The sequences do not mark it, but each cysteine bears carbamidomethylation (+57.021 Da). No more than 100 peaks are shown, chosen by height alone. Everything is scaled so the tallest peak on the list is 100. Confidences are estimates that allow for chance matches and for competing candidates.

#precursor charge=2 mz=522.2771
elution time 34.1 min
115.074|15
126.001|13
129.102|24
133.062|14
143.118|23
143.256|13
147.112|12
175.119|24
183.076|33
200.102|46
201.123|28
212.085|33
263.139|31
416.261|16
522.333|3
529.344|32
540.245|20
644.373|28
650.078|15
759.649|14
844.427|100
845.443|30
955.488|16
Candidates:
* AQAEDLIQR [very high]
PTMs: none; Calculated monoisotopic mass: 1042.5407 Da; Intensity explained: 33%; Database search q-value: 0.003; Neutral mass: 1042.540 Da; Residues whose order the peaks leave open: A1-Q2, A3-E4, I7-Q8
Interpreted peaks: 175.119: y1 | 183.076: b2-NH3 | 200.102: b2 | 416.261: y3 | 529.344: y4 | 644.373: y5 | 955.488: y8-NH3

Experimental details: Lysis at 99 °C in method-specific buffer, TCA precipitation, acetone washes, urea resuspension, FASP trypsin digestion, C18 desalting; nanoLC on PepMap C18 (98 min gradient), Q Exactive HF, DDA top-20 HCD. enzyme=trypsin. Acquisition instrument: Q Exactive HF.